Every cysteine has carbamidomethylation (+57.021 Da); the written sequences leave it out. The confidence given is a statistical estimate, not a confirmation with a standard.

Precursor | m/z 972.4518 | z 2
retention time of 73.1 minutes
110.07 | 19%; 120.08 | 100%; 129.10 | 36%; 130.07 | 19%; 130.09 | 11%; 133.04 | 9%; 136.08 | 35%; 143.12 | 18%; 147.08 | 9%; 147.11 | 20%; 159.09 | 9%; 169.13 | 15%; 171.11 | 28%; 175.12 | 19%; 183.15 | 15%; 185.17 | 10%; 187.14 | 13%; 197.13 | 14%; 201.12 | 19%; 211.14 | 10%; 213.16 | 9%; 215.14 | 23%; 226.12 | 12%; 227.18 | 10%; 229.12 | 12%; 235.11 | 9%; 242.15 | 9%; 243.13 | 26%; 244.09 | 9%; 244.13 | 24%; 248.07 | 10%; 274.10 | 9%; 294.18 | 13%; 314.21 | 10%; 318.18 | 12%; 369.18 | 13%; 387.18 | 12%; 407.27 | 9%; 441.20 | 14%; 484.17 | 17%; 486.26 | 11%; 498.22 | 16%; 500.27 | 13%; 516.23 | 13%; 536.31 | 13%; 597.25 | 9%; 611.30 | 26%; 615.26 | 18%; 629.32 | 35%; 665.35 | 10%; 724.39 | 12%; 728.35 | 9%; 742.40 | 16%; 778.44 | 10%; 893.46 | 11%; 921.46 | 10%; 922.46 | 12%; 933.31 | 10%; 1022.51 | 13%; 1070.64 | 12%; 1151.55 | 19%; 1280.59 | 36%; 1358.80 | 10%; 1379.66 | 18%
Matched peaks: 120.08: immonium F; 129.10: y1-H2O; 1280.59: y10; 171.11: b2; 147.11: y1; 1151.55: y9; 1379.66: y11; 143.12: a2; 536.31: y4; 1022.51: y8; 294.18: y2; 318.18: b3; 130.09: y1-NH3; 893.46: y7; 665.35: y5; 778.44: y6; 407.27: y3; 133.04: immonium C(cam)
Shortlist:
1) VAFSCVEEEDLEELFK, almost certain, 99%
Modifications: only the fixed ones; Formula: C86H130N18O31S; Measured neutral mass: 1942.889 Da; Order taken from the database: V1-A2, S4-C5

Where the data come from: Cleavage enzyme: trypsin. Spectra from Orbitrap Exploris 480, fragmentation method HCD.